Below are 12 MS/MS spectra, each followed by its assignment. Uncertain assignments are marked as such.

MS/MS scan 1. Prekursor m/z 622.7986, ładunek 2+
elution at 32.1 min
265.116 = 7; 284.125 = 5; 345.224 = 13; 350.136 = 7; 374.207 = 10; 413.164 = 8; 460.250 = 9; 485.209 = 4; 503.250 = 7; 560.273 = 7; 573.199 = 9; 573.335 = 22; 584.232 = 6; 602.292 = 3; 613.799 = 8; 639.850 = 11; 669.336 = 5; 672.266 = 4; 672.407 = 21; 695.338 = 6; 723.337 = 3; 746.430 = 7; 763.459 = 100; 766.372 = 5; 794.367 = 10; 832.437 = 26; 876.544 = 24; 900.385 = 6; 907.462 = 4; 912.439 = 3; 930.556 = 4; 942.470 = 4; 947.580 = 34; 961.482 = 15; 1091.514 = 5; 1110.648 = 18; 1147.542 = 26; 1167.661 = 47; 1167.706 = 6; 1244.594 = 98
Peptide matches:
#1 PGEEC[Carbamidomethyl]VLDGLR (0.99)
Theoretical neutral mass: 1243.5867 Da | Backbone bonds with an ion: 7 of 10 | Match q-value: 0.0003
Peaks accounted for: 284.125 [b3+], 345.224 [y3+], 413.164 [b4+], 460.250 [y4+], 573.199 [b5+], 573.335 [y5+], 613.799 [prec-H2O++], 672.266 [b6+], 672.407 [y6+], 832.437 [y7+], 900.385 [b8+], 961.482 [y8+], 1147.542 [y10+], 1244.594 [prec+]

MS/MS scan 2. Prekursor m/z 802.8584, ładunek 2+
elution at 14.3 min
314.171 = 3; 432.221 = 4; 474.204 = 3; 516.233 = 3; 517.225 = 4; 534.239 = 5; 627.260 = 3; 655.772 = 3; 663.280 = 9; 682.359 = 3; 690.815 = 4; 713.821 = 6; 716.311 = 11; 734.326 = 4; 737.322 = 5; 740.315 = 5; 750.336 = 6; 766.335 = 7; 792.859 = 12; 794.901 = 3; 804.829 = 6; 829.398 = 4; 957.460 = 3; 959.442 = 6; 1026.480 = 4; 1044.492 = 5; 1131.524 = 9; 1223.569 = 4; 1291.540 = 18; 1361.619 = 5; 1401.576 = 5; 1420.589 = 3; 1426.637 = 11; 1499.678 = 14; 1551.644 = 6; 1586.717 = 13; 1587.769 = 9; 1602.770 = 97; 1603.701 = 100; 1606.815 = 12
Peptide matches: no confident match

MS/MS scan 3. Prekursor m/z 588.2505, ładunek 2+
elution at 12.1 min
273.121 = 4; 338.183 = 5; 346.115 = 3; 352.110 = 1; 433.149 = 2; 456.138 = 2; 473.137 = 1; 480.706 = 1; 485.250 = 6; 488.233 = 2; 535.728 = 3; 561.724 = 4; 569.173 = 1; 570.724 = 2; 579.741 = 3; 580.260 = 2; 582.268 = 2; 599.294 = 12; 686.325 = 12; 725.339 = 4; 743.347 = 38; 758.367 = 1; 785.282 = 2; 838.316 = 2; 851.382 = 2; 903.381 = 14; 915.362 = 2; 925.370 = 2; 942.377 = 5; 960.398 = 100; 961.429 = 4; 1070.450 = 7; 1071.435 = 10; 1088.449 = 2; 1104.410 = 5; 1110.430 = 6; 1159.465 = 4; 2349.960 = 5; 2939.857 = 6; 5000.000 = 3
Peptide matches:
#1 SQGC[Carbamidomethyl]GSNFYR (0.99)
Theoretical neutral mass: 1174.4826 Da | Backbone bonds with an ion: 8 of 9 | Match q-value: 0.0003
Peaks accounted for: 273.121 [b3+], 338.183 [y2+], 433.149 [b4+], 473.137 [b5-NH3+], 480.706 [y8++], 485.250 [y3+], 535.728 [y9-H2O++], 579.741 [prec-NH3++], 582.268 [y4-NH3+], 599.294 [y4+], 686.325 [y5+], 725.339 [y6-H2O+], 743.347 [y6+], 838.316 [b8+], 903.381 [y7+], 942.377 [y8-H2O+], 960.398 [y8+], 1070.450 [y9-H2O+], 1071.435 [y9-NH3+], 1088.449 [y9+]

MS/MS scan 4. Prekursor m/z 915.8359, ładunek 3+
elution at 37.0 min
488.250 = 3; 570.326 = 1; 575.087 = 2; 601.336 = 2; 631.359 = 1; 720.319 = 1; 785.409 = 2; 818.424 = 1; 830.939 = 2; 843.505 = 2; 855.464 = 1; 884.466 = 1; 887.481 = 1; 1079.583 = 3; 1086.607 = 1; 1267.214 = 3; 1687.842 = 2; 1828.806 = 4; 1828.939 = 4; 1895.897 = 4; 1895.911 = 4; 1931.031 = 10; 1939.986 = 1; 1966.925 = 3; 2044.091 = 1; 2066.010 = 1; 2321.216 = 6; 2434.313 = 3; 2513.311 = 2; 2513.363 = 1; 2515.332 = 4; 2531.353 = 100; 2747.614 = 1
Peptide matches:
#1 TIPLYNLTGLSVSN[Deamidated]GKDQLVVFHTK (0.85)
Theoretical neutral mass: 2744.4749 Da | Backbone bonds with an ion: 9 of 24
Peaks accounted for: 488.250 [int(PLYN)], 570.326 [b5-H2O+], 601.336 [int(PLYNL)], 631.359 [y5+], 843.505 [y7+], 1079.583 [y20++], 1086.607 [b10+], 1931.031 [y18+], 2044.091 [y19+], 2321.216 [y21+], 2434.313 [y22+], 2513.363 [y23-H2O+], 2531.353 [y23+]

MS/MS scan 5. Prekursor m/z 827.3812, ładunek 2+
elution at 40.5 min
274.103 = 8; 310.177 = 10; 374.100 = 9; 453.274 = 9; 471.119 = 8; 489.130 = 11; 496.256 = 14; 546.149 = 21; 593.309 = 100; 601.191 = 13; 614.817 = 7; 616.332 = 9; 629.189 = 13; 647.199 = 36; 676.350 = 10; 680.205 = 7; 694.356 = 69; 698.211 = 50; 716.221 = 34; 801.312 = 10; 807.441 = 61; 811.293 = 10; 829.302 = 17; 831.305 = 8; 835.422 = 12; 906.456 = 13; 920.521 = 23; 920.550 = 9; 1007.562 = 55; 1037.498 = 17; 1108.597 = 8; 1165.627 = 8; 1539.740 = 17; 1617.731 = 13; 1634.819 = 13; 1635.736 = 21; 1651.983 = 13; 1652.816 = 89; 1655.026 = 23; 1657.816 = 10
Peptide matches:
#1 C[Pyro-carbamidomethyl]ETDGTSILTPWYK (0.70)
Peaks accounted for: 274.103 [int(TDG)], 310.177 [y2+], 374.100 [b3+], 471.119 [b4-H2O+], 489.130 [b4+], 496.256 [y3+], 546.149 [b5+], 593.309 [y4+], 629.189 [b6-H2O+], 647.199 [b6+], 676.350 [y5-H2O+], 694.356 [y5+], 716.221 [b7-H2O+], 807.441 [y6+], 829.302 [b8-H2O+], 920.521 [y7+], 1007.562 [y8+], 1108.597 [y9+], 1165.627 [y10+]

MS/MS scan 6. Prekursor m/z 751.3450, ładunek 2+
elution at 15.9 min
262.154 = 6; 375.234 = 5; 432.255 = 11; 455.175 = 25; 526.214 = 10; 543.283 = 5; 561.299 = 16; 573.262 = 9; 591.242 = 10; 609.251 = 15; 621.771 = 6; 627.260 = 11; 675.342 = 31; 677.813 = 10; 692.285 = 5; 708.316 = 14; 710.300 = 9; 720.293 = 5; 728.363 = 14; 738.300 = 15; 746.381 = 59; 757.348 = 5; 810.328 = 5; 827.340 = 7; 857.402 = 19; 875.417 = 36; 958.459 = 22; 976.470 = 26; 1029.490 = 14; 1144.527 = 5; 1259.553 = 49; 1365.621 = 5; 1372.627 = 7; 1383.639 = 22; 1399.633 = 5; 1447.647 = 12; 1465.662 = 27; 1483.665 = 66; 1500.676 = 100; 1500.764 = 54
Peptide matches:
#1 ELDDAT[Dehydrated]EANEGLSR (0.80)
Peaks accounted for: 262.154 [y2+], 375.234 [y3+], 432.255 [y4+], 455.175 [b4-H2O+], 526.214 [b5-H2O+], 543.283 [y5-H2O+], 561.299 [y5+], 609.251 [b6-H2O+], 621.771 [y12-NH3++], 627.260 [b6+], 675.342 [y6+], 677.813 [y13-H2O++], 728.363 [y7-H2O+], 738.300 [b7-H2O+], 746.381 [y7+], 827.340 [b8+], 857.402 [y8-H2O+], 875.417 [y8+], 958.459 [y9+], 1029.490 [y10+], 1144.527 [y11+], 1259.553 [y12+], 1372.627 [y13+]

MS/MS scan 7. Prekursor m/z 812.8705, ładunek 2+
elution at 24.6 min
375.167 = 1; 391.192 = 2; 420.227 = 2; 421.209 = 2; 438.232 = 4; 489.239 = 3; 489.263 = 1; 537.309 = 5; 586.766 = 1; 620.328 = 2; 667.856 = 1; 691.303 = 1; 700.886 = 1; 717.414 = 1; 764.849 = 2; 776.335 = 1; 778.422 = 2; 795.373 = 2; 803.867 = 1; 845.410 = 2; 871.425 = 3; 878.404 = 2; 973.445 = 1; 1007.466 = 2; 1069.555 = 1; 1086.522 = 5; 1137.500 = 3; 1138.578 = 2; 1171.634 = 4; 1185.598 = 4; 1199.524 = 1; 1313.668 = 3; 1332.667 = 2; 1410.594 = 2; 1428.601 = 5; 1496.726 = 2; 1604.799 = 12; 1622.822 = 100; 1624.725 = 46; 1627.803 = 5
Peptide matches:
#1 PVEYEEEEKTEDK (0.85)
Theoretical neutral mass: 1623.7152 Da | Backbone bonds with an ion: 6 of 12 | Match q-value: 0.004
Peaks accounted for: 391.192 [y3+], 489.239 [b4+], 620.328 [y5+], 803.867 [prec-H2O++], 878.404 [y7+], 1007.466 [y8+], 1410.594 [y11-H2O+], 1428.601 [y11+], 1624.725 [prec+]

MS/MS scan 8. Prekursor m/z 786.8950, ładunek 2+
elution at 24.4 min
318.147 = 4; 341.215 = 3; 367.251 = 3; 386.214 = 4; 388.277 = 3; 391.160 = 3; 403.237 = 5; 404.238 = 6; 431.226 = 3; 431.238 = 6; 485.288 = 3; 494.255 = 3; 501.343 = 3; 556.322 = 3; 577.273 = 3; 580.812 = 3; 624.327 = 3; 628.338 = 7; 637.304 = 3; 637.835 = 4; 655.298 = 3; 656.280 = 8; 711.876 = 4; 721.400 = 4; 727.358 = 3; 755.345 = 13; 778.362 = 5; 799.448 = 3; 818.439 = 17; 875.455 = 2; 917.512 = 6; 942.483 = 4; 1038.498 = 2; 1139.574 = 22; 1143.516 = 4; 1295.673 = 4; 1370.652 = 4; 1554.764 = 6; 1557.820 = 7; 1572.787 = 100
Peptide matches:
#1 [Carbamidomethyl]-FADQHVPGSPFSVK (0.35)
Peaks accounted for: 391.160 [b3+], 655.298 [b12-H2O++], 656.280 [b5+], 721.400 [y7+], 755.345 [b6+], 818.439 [y8+], 917.512 [y9+], 1572.787 [prec+]

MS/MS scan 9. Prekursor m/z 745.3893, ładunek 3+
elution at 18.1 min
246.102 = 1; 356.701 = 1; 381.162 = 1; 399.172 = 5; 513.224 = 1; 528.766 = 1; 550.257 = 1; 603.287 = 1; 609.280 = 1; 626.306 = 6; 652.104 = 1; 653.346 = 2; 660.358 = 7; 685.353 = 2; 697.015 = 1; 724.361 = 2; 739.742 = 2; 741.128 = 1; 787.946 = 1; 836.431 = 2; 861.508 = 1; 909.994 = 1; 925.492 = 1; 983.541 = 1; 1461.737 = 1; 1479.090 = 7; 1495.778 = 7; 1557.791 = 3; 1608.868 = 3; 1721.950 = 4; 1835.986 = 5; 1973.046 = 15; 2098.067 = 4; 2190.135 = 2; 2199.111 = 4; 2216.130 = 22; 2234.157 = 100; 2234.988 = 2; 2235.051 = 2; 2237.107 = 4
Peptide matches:
#1 FNHNLLPSETVH[Carbamidomethyl]KPELSSK (0.20)
#2 FNHNLLPSETVHK[Carbamidomethyl]PELSSK (0.10)
#3 FNHNLLPSE[Carbamidomethyl]TVHKPELSSK (0.05)
Peaks accounted for for the leading candidate: 381.162 [b3-H2O+], 399.172 [b3+], 513.224 [b4+], 609.280 [b5-NH3+], 626.306 [b5+], 660.358 [y6+], 909.994 [y16-NH3++], 1495.778 [y13+], 1557.791 [b13-NH3+], 1608.868 [y14+], 1721.950 [y15+], 1835.986 [y16+], 1973.046 [y17+], 2234.157 [prec+]

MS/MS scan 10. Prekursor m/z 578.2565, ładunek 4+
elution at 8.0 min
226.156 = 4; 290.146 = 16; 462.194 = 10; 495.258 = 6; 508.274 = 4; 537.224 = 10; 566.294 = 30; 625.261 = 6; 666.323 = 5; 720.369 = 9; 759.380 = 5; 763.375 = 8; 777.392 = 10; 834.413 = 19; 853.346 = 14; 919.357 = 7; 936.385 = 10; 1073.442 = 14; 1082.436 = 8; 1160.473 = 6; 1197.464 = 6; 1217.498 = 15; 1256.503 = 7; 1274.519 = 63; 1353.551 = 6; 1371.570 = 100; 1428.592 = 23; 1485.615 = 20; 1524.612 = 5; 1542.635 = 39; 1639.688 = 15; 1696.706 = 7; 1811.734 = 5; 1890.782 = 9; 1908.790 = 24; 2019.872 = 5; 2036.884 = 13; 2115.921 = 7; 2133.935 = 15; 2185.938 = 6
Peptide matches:
#1 APKPDGPGGGPGGSH[Carbamidomethyl]MGGNYGDDR (0.25)
#2 APKPDGPGGGPGGSHM[Carbamidomethyl]GGNYGDDR (0.10)
Peaks accounted for for the leading candidate: 290.146 [y2+], 462.194 [y4+], 495.258 [int(PKPDG)], 566.294 [b6+], 625.261 [y5+], 720.369 [b8+], 759.380 [b9-H2O+], 777.392 [b9+], 834.413 [b10+], 853.346 [y8+]

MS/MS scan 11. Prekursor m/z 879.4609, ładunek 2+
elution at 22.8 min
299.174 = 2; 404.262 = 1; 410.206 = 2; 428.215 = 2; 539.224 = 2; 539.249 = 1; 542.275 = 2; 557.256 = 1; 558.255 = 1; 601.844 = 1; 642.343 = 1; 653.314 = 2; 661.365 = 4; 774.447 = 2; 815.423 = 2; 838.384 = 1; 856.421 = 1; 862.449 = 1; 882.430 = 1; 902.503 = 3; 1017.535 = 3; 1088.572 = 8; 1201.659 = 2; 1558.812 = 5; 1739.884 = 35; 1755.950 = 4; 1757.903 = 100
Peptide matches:
#1 QAVEELADQLEQTKR (0.99)
Theoretical neutral mass: 1756.8955 Da | Backbone bonds with an ion: 11 of 14 | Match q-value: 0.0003
Peaks accounted for: 299.174 [b3+], 404.262 [y3+], 410.206 [b4-H2O+], 428.215 [b4+], 539.249 [b5-H2O+], 557.256 [b5+], 653.314 [b6-NH3+], 661.365 [y5+], 774.447 [y6+], 815.423 [y14++], 902.503 [y7+], 1017.535 [y8+], 1088.572 [y9+], 1201.659 [y10+], 1558.812 [y13+], 1757.903 [prec+]

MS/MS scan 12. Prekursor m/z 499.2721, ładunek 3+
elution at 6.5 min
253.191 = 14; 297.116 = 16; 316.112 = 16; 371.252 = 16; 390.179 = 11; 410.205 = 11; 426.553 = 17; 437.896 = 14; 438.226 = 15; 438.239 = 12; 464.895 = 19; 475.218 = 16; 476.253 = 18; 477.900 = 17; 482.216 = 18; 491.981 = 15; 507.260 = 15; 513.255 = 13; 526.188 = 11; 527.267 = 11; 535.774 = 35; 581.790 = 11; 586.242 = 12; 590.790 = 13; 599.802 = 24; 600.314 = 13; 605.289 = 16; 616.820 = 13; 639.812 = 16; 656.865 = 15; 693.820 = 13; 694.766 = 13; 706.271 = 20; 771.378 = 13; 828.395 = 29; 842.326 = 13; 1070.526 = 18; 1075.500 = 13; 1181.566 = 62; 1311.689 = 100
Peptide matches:
#1 ALLQGK[Carbamidomethyl]GDSEHKR (0.70)
Peaks accounted for: 437.896 [y11+++], 438.226 [y11+++ iso1], 507.260 [y8++], 527.267 [y9-NH3++], 535.774 [y9++], 590.790 [y10-H2O++], 599.802 [y10++], 771.378 [y6+], 828.395 [y7+], 1070.526 [y9+], 1181.566 [y10-NH3+], 1311.689 [y11+]

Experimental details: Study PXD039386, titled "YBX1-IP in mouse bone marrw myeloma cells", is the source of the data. Biological source: Mus musculus. Proteins interacting with YBX1 were immunoprecipitated from total lysate of mouse bone marrow myeloma cells using a YBX1 antibody and identified by mass spectrometry. The proteins had been digested by trypsin. Instrument and fragmentation method: Q Exactive HF, CID.